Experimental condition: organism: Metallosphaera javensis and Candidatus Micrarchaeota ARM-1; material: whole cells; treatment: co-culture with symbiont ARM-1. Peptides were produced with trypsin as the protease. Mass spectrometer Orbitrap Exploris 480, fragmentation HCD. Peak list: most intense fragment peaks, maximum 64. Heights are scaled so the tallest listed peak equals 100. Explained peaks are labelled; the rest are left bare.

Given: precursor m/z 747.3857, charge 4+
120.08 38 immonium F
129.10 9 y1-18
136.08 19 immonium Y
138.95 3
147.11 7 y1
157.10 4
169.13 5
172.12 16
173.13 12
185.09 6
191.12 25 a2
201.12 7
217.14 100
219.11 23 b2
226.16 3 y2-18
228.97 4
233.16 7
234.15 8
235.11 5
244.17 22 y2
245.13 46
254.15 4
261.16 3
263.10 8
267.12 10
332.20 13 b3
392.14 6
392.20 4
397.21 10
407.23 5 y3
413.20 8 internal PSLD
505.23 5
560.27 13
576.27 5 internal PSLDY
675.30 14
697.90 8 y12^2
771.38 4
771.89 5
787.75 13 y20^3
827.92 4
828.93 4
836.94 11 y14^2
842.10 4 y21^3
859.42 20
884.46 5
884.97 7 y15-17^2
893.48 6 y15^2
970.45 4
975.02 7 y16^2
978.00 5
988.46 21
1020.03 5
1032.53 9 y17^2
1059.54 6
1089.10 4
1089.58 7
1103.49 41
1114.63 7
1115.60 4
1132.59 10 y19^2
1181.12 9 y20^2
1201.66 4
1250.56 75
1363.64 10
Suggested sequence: AFLMYPSLDYIYDGLHRPSQVLYPK
Confidence: firm
Chemical formula: C142H208N32O37S | Monoisotopic mass: 2985.5099 Da | Explained intensity: 33% | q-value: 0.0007